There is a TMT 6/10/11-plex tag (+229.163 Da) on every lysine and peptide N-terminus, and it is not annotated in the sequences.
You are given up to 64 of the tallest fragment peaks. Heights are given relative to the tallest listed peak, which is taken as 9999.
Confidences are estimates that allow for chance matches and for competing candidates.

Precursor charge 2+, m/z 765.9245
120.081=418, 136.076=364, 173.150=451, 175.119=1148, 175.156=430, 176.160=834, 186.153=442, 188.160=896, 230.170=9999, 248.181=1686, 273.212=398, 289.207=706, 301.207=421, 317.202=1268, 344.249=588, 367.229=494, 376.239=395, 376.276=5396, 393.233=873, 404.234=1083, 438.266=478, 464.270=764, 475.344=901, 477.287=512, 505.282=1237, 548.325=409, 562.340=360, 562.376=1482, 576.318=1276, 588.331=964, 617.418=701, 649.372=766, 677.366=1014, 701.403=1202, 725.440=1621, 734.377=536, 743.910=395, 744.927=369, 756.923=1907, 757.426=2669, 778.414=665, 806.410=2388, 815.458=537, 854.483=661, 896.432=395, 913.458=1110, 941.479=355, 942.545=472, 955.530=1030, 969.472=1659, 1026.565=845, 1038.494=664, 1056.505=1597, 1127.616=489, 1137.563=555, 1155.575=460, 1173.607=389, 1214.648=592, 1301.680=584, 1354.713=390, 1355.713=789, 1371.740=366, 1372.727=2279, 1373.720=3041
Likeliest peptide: SSTATEYSVK
Match confidence: 99%
Competing matches: none in contention
Modifications: only the fixed ones | Elemental formula: C61[13C]8H113N13[15N]2O23 | Mass error: +0.1 ppm | Intensity explained: 64% | Backbone bonds with an ion: 9 of 9 | Measured neutral mass: 1529.834 Da
Matched peaks: 376.276 -> y(1)+ | 475.344 -> y(2)+ | 562.376 -> y(3)+ | 725.440 -> y(4)+ | 854.483 -> y(5)+ | 955.530 -> y(6)+ | 1026.565 -> y(7)+ | 1127.616 -> y(8)+ | 1214.648 -> y(9)+ | 317.202 -> b(1)+ | 404.234 -> b(2)+ | 505.282 -> b(3)+ | 576.318 -> b(4)+ | 677.366 -> b(5)+ | 806.410 -> b(6)+ | 969.472 -> b(7)+ | 1056.505 -> b(8)+ | 1155.575 -> b(9)+ | 1038.494 -> b(8)-H2O+ | 1137.563 -> b(9)-H2O+ | 289.207 -> a(1)+ | 376.239 -> a(2)+ | 477.287 -> a(3)+ | 548.325 -> a(4)+ | 649.372 -> a(5)+ | 778.414 -> a(6)+ | 941.479 -> a(7)+ | 756.923 -> precursor-H2O++ | 136.076 -> imm Y | 230.170 -> whole tag | 757.426 -> precursor-H2O++ M+1

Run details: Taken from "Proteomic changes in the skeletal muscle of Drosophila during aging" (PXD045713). The biological source of the sample is Drosophila melanogaster. Conditions of this sample: run type: fraction series; strain: w1118; material: thorax (skeletal muscle), male; mixed conditions: age 1 week and 8 weeks; fraction: 13. Peptides were produced with trypsin as the protease. Tandem mass spectra were obtained on Orbitrap Fusion by means of HCD fragmentation.